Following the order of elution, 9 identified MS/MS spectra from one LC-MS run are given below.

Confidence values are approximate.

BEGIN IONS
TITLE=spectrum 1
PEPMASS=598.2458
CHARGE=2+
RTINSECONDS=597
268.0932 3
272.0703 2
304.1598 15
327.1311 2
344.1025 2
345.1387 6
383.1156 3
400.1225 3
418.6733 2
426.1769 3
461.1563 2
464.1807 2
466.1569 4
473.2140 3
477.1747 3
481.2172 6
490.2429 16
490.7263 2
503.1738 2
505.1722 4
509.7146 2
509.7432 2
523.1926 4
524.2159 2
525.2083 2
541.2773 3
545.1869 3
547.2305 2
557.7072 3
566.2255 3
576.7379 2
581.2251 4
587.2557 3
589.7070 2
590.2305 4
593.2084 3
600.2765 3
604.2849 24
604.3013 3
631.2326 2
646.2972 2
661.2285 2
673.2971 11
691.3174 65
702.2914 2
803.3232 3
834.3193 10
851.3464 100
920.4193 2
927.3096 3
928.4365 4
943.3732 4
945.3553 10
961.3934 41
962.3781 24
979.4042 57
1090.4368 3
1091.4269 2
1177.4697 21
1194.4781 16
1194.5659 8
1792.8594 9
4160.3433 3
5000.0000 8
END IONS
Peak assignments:
851.3464 y6+
691.3174 y5+
979.4042 y7+
961.3934 y7-H2O+
962.3781 y7-NH3+
604.2849 y4+
490.2429 y3+
304.1598 y2+
673.2971 y5-H2O+
834.3193 y6-NH3+
345.1387 b3+
505.1722 b4+
426.1769 y6++
1090.4368 y8-H2O+
587.2557 y4-NH3+
477.1747 a4+
473.2140 y3-NH3+
327.1311 b3-H2O+
1091.4269 y8-NH3+
Plausible peptides:
1. SEQC(cam)SNWER 0.99

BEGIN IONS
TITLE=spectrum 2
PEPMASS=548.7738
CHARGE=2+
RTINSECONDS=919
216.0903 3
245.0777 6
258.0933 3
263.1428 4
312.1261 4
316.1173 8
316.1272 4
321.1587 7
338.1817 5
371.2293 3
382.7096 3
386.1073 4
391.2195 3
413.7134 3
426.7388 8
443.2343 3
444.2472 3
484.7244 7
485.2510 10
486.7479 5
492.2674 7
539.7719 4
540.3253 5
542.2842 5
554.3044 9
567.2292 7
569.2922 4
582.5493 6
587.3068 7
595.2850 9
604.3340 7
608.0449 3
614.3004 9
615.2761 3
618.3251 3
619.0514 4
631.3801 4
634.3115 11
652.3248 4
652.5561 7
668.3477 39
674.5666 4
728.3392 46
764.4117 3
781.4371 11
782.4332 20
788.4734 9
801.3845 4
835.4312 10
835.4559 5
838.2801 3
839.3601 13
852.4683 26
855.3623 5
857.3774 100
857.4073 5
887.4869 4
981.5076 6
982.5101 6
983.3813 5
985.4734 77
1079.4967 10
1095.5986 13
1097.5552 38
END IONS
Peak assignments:
668.3477 y5+
852.4683 y7+
781.4371 y6+
554.3044 y4+
316.1173 b3+
426.7388 y7++
982.5101 y8+ isotope
981.5076 y8+
245.0777 b2+
539.7719 precursor-H2O++
391.2195 y6++
382.7096 y6-NH3++
764.4117 y6-NH3+
Plausible peptides:
1. DEALNHEIR 0.99

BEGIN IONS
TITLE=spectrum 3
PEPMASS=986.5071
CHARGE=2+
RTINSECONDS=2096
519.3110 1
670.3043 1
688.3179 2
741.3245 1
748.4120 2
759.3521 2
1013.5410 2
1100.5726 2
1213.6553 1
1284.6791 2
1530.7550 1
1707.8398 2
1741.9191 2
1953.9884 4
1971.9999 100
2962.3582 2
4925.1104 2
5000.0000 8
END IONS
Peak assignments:
1971.9999 precursor+
748.4120 y7+
1100.5726 y10+
688.3179 b6+
1741.9191 y16+
1707.8398 b16-NH3+
1013.5410 y9+
1284.6791 y12+
759.3521 b7+
670.3043 b6-H2O+
1213.6553 y11+
519.3110 y5+
Plausible peptides:
1. TENETLALSHQTQALSTK 0.90

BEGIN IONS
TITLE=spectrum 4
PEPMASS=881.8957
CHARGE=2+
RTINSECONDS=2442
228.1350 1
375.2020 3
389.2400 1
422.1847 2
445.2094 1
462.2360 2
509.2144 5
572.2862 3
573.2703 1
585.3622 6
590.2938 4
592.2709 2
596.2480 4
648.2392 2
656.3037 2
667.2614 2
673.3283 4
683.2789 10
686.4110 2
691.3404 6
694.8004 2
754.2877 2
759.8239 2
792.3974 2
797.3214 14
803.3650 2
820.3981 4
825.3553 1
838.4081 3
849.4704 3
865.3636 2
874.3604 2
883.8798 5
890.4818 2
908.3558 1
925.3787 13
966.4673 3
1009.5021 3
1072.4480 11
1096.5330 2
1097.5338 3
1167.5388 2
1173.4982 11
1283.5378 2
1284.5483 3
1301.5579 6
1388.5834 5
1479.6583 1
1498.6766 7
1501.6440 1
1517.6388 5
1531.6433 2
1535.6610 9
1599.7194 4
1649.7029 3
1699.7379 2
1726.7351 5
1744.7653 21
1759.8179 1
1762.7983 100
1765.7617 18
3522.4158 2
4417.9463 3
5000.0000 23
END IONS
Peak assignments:
1498.6766 y13+
585.3622 y5+
1599.7194 y14+
849.4704 y7+
1009.5021 y8+
686.4110 y6+
667.2614 b6+
754.2877 b7+
1096.5330 y9+
389.2400 y3+
Plausible peptides:
1. YTTGDESC(cam)YTPVIEK 0.90

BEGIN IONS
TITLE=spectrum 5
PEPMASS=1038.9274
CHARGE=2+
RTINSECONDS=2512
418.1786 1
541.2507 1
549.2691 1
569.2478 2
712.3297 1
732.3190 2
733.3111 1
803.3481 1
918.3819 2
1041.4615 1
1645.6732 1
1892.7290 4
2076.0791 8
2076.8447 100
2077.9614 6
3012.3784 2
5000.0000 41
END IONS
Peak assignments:
2076.8447 precursor+
1892.7290 y15+
569.2478 b5+
918.3819 b8+
732.3190 b6+
1645.6732 y13+
549.2691 y4+
712.3297 y5+
418.1786 y3-H2O+
803.3481 b7+
Plausible peptides:
1. AISC(cam)HYADSAC(cam)EYIEC(cam)K 0.90

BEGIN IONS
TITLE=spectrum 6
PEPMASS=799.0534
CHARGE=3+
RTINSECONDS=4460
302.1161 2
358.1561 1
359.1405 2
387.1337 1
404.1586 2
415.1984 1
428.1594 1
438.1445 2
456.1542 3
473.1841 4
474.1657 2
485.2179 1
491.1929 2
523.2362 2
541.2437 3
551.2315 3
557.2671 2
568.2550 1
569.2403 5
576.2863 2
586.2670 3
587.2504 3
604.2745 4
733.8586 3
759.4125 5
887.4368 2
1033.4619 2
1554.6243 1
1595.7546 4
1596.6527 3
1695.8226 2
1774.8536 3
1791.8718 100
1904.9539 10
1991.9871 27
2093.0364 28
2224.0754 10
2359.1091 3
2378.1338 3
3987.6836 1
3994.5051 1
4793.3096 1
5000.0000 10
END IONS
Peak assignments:
1791.8718 y15+
2093.0364 y18+
1991.9871 y17+
2224.0754 y19+
1904.9539 y16+
759.4125 y6+
604.2745 b6+
1595.7546 y13+
473.1841 b5-H2O+
586.2670 b6-H2O+
587.2504 b6-NH3+
733.8586 y12++
1774.8536 y15-NH3+
404.1586 b4+
491.1929 b5+
887.4368 y15-H2O++
474.1657 b5-NH3+
387.1337 b4-NH3+
Plausible peptides:
1. GNMTSIPVELC(cam)ATFDADEIRR 0.90

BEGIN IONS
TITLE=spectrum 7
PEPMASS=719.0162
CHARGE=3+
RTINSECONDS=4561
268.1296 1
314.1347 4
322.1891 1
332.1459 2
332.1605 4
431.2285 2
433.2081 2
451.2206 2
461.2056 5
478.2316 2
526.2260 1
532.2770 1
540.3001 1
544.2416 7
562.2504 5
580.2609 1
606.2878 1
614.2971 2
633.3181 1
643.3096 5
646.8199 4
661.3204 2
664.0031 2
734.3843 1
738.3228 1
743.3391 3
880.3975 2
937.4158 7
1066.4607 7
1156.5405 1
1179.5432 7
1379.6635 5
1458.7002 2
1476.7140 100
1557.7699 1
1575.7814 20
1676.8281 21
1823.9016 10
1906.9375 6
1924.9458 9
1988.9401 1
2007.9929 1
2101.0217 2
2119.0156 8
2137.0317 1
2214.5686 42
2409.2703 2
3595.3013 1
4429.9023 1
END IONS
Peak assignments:
1476.7140 y12+
1676.8281 y14+
1575.7814 y13+
1823.9016 y15+
1924.9458 y16+
1179.5432 y9+
1066.4607 y8+
1906.9375 y16-H2O+
1379.6635 y11+
562.2504 b5-H2O+
461.2056 b4-H2O+
314.1347 b3-H2O+
646.8199 y10++
1458.7002 y12-H2O+
451.2206 internal TTFT
332.1459 b3+
661.3204 b6-H2O+
580.2609 b5+
1557.7699 y13-H2O+
322.1891 y2+
2007.9929 y17-H2O+
Plausible peptides:
1. ETTFTVPSLLAEHEYDFR 0.98

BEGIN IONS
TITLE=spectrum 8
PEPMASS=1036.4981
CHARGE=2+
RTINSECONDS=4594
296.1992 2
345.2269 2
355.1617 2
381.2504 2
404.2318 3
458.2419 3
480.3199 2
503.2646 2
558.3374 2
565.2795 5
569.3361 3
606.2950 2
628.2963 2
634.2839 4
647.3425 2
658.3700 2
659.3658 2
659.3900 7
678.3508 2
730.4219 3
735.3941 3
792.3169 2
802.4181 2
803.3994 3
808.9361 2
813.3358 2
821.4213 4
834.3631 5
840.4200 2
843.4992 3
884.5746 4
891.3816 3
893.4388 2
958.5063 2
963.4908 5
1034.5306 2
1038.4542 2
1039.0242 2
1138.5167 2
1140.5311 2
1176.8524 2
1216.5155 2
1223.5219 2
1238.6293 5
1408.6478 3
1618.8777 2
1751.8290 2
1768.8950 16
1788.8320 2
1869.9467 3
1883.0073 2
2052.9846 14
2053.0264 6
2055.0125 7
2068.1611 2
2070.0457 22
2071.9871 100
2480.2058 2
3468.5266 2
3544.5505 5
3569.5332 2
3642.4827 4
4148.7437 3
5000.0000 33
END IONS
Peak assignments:
821.4213 b7+
803.3994 y8+
1788.8320 y16+
480.3199 b5-H2O+
658.3700 b6+
1138.5167 y11+
Plausible peptides:
1. LAVTLC(cam)YLGDYQGAVDSAR 0.90

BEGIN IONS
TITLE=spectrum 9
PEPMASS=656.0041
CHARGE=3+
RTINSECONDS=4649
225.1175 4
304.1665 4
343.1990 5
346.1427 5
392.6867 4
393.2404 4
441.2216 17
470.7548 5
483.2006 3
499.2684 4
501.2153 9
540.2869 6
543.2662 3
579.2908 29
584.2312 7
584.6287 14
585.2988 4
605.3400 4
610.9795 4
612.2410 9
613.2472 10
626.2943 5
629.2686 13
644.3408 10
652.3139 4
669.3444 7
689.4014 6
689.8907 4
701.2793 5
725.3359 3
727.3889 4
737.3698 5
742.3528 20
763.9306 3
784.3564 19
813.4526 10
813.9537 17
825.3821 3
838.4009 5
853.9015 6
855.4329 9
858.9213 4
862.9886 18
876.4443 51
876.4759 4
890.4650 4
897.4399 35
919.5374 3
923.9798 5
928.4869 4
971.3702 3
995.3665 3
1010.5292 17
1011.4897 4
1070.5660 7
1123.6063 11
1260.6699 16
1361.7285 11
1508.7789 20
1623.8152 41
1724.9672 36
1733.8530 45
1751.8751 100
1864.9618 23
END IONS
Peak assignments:
1751.8751 y14+
876.4443 y14++
1733.8530 y14-H2O+
1623.8152 y13+
897.4399 y7+
1864.9618 y15+
1508.7789 y12+
784.3564 y6+
1010.5292 y8+
441.2216 y3+
1260.6699 y10+
584.6287 y14+++
1361.7285 y11+
1123.6063 y9+
669.3444 y5+
540.2869 y4+
343.1990 b3+
923.9798 y15-H2O++
652.3139 y5-NH3+
499.2684 internal FTHI
304.1665 y2+
392.6867 y6++
825.3821 b7-H2O+
Plausible peptides:
1. TLQDFTHIILDEVHER 0.99

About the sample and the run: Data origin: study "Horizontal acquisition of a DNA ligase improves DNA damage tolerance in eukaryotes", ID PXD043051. The sample was obtained from Adineta vaga. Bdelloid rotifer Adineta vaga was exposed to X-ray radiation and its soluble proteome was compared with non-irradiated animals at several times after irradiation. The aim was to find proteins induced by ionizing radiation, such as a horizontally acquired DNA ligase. The sample: material: whole animal soluble protein extract. The protease used was trypsin. Mass spectrometer used: timsTOF Pro.